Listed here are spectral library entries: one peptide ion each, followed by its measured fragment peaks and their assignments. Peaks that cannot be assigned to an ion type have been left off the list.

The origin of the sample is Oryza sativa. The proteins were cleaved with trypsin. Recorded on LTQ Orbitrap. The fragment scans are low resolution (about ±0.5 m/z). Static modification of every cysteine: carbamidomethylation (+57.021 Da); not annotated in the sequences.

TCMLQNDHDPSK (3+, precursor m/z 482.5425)
m=262.03 h=112 "b_2"
m=331.23 h=231 "y_3"
m=393.15 h=33 "b_3"
m=449.04 h=42 "y_11^3"
m=461.69 h=38 "y_8-H2O^2"
m=471.02 h=81 "y_8^2"
m=527.29 h=140 "y_9^2"
m=549.34 h=37 "b_9-H2O^2"
m=558.44 h=347 "b_9^2"
m=583.70 h=36 "y_10-H2O^2"
m=592.99 h=999 "y_10^2"
m=672.99 h=131 "y_11^2"
Confidence: almost certain

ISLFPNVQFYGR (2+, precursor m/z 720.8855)
m=296.15 h=32 "b_3-H2O"
m=395.33 h=17 "y_3"
m=433.24 h=71 "a_4"
m=461.16 h=67 "b_4"
m=490.84 h=118 "y_8^2"
m=542.36 h=39 "y_4"
m=564.31 h=121 "y_9^2"
m=620.76 h=84 "y_10^2"
m=670.53 h=57 "y_5"
m=899.38 h=22 "b_8"
m=980.50 h=999 "y_8"
m=981.60 h=30 "y_8 M+1"
m=1127.55 h=111 "y_9"
m=1240.75 h=25 "y_10"
Confidence: almost certain

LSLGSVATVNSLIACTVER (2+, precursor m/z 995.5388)
m=504.23 h=183 "y_4"
m=664.31 h=496 "y_5"
m=711.37 h=103 "b_8-H2O"
m=735.30 h=999 "y_6"
m=736.40 h=377 "y_6 M+1"
m=810.32 h=282 "y_15^2 or b_9-H2O"
m=848.32 h=380 "y_7"
m=849.28 h=156 "y_7 M+1"
m=924.38 h=97 "b_10-H2O"
m=1048.54 h=236 "y_9"
m=1124.58 h=86 "b_12-H2O"
m=1162.57 h=770 "y_10"
m=1163.54 h=393 "y_10 M+1"
m=1255.63 h=96 "b_13"
m=1362.64 h=305 "y_12"
m=1363.67 h=288 "y_12 M+1"
m=1433.71 h=458 "y_13"
m=1434.79 h=89 "y_13 M+1"
Confidence: almost certain

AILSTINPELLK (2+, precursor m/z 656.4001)
m=455.37 h=95 "y_8-H2O^2"
m=486.22 h=98 "b_5"
m=564.27 h=551 "y_10^2"
m=581.24 h=271 "b_6-H2O or y_5-H2O"
m=599.46 h=513 "y_5 or b_6"
m=647.39 h=141 "p-H2O^2"
m=695.29 h=111 "b_7-H2O or y_6-H2O"
m=713.37 h=999 "y_6"
m=826.39 h=741 "y_7"
m=927.46 h=372 "y_8"
m=1014.43 h=576 "y_9"
m=1127.56 h=248 "y_10"
Confidence: almost certain

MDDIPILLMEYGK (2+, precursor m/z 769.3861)
m=344.15 h=23 "b_3-H2O"
m=362.08 h=186 "b_3"
m=363.18 h=22 "b_3 M+1"
m=447.14 h=204 "a_4"
m=475.05 h=159 "b_4"
m=476.01 h=18 "b_4 M+1"
m=627.32 h=84 "y_5"
m=685.26 h=18 "b_6"
m=740.38 h=60 "y_6"
m=741.48 h=16 "y_6 M+1"
m=798.21 h=33 "b_7"
m=853.40 h=42 "y_7"
m=854.52 h=24 "y_7 M+1"
m=911.33 h=60 "b_8"
m=912.37 h=17 "b_8 M+1"
m=1042.42 h=37 "b_9"
m=1063.50 h=999 "y_9"
m=1064.51 h=377 "y_9 M+1"
m=1171.34 h=20 "b_10"
m=1172.32 h=16 "b_10 M+1"
m=1291.59 h=41 "y_11"
m=1292.67 h=14 "y_11 M+1"
m=1334.41 h=23 "b_11"
Confidence: almost certain